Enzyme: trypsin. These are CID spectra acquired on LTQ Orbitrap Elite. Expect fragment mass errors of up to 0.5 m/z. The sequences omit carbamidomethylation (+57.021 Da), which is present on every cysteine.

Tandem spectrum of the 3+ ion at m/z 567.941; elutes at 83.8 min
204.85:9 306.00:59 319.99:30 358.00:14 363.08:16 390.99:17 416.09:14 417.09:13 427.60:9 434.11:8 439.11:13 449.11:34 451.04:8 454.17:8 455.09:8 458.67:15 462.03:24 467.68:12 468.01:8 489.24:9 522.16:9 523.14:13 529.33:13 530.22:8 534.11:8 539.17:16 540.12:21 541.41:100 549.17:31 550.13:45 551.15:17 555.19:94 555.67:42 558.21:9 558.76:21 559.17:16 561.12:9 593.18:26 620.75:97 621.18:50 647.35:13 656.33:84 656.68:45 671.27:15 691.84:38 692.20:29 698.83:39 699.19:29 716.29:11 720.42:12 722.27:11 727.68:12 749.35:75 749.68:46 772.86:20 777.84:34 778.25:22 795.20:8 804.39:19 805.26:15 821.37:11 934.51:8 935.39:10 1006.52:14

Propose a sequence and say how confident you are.
#1 FGDAAMPDLHLIDMR [0.99]

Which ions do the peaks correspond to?
y(10)^2 = 620.75; y(9)^2 = 555.19; y(11)^2 = 656.33; y(13)^2 = 749.35; y(2) = 306.00; b(13)^2 = 698.83; y(12)^2 = 691.84; y(7)^2 = 449.11; y(14)^2 = 777.84; b(3) = 319.99; b(6) = 593.18; b(5) = 462.03; b(4) = 390.99; a(4) = 363.08; y(5) or y(11)-18^2 = 647.35; b(2) = 204.85; y(4) = 534.11; a(5) = 434.11

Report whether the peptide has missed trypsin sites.
None were missed.

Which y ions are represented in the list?
y2, y4, y7, y9, y10, y11, y12, y13 and y14.

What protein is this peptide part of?
Replication restart protein PriA (priA, A0A7Y2R829, Rhizobium laguerreae), residues 389 to 403.

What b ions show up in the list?
b2, b3, b4, b5, b6 and b13.